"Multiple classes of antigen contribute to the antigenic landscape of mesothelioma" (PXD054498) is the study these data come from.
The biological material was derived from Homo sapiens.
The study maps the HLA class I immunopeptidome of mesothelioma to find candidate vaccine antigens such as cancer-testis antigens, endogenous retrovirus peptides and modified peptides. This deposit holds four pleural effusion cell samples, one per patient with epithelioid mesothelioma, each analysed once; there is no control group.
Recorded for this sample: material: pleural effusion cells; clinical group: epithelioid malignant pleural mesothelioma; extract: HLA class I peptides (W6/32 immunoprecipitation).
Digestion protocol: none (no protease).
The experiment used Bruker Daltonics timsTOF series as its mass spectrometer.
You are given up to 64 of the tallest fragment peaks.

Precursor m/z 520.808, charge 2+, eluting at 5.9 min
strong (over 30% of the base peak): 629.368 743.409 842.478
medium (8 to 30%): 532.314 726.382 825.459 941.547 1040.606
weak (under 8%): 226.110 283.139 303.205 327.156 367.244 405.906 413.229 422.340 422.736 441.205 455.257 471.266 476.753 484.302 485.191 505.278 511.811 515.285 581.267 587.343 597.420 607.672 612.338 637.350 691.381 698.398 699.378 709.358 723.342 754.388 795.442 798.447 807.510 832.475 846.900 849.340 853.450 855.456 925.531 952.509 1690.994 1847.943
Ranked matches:
  VVVNPQTKR, very high
Modified residues: none | Molecular formula: C45H81N15O13 | Monoisotopic mass: 1039.6138 Da | Share of listed intensity explained: 86% | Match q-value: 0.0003 | Measured neutral mass: 1039.601 Da | Order taken from the database: K8-R9
Explained peaks:
y2	303.205
y7-NH3++	413.229
NPQT internal	441.205
PQTK internal	455.257
y8++	471.266
precursor-H2O++	511.811
y4-NH3	515.285
y4	532.314
y5-NH3	612.338
y5	629.368
b6	637.350
y6-NH3	726.382
y6	743.409
y7-NH3	825.459
y7	842.478
y8	941.547
precursor	1040.606